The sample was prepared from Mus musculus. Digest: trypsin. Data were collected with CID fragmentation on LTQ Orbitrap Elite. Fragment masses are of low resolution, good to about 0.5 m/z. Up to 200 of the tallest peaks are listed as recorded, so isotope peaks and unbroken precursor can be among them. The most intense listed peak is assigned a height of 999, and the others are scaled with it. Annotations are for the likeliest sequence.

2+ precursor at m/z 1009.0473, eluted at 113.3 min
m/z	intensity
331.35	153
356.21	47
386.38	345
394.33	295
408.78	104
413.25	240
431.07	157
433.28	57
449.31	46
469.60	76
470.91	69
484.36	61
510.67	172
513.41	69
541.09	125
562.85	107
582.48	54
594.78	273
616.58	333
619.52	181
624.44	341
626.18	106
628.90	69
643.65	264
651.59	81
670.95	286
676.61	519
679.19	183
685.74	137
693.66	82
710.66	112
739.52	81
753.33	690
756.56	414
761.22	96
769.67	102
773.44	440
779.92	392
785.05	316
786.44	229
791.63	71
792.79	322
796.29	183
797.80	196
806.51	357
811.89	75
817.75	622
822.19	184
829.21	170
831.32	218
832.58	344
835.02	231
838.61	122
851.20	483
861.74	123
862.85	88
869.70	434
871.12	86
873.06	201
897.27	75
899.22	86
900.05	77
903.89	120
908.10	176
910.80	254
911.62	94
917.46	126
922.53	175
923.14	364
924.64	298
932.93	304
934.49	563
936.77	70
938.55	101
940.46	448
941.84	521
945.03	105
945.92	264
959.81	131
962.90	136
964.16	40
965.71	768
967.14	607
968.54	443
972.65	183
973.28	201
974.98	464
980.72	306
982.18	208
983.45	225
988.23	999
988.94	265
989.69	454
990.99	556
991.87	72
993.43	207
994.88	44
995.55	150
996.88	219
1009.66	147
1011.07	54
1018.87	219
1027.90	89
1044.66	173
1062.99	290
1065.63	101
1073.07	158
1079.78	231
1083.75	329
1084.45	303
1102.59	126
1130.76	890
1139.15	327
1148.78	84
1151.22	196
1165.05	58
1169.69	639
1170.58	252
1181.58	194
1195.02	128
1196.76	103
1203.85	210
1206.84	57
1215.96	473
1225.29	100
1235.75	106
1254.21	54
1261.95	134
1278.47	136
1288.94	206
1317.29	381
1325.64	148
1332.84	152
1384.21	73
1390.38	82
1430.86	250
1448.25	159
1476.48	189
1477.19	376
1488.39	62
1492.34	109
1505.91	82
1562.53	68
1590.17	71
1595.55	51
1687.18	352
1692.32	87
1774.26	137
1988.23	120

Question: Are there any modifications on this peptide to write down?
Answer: Yes, the following: cyclisation to pyroglutamate on the N-terminus.

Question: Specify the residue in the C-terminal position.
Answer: Lysine (K).

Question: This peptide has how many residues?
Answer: Peptide length = 20 residues.

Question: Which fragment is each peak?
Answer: 331.35 (y3), 756.56 (y8), 869.70 (y9), 1083.75 (y11), 897.27 (y18++), 934.49 (b9), 1148.78 (b11), 1261.95 (b12), 1332.84 (b13), 1687.18 (b17), 739.52 (y8-NH3), 917.46 (b9-NH3), 1130.76 (b11-H2O)

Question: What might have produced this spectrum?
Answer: (pyro)-QIPTPEDAVTILAGSPLSPK
P(correct): 99%

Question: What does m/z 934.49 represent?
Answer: m/z 934.49 is assigned as b9, that is, the first 9 residues (QIPTPEDAV), charge 1+.